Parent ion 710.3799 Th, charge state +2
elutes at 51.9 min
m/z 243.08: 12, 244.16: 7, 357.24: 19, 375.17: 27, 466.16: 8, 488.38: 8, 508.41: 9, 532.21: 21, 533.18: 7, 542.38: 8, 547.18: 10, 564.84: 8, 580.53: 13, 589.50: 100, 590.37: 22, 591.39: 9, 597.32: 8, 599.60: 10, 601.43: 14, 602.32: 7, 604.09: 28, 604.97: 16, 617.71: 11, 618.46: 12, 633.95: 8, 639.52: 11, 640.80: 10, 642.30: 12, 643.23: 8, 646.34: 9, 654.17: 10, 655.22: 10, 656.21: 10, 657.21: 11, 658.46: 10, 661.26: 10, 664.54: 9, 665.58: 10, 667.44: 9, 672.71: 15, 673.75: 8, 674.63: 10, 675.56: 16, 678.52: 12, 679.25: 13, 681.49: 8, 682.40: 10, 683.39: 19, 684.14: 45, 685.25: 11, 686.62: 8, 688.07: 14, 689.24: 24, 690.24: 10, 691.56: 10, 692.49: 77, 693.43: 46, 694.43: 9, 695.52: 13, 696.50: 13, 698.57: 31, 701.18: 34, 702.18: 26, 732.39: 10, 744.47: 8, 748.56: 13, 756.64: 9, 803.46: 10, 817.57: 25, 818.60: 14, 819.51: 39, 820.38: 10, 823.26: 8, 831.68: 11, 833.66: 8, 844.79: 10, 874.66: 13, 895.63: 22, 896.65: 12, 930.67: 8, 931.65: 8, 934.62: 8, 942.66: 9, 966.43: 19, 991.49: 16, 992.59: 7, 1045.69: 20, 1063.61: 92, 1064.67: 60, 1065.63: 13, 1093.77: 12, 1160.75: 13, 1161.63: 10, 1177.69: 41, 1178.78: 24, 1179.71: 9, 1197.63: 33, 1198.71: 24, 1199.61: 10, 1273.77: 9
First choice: LENPAFM[+15.9949]LLDLK, probability 0.99
Molecular formula: C65H106N14O19S
Precursor error: -1.9 ppm
Share of listed intensity explained: 35%
Bonds covered: 9 of 11
Protein: Lipoamide acyltransferase component of branched-chain alpha-keto acid dehydrogenase complex, mitochondrial (DBT, P11182)
Order taken from the database: L1-E2, D10-L11
What each peak is: 243.08 b2, 357.24 b3, 375.17 y3, 488.38 y4, 508.41 b5-17, 589.50 y10^2, 601.43 y5, 701.18 parent-18^2, 748.56 y6, 819.51 b7, 820.38 b7+i, 895.63 y7, 896.65 y7+i, 966.43 y8, 1045.69 b9, 1063.61 y9, 1064.67 y9+i, 1160.75 b10 or y10-17, 1177.69 y10, 1178.78 y10+i, 1273.77 b11

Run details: organism=Homo sapiens. Sample conditions: strain: HEK293T; material: cells; treatment: bait: MALAT1-targeting guide RNA; method: CARPID proximity labelling, LC-MS/MS. The proteins had been digested by trypsin. The fragment scans are low resolution (about ±0.5 m/z).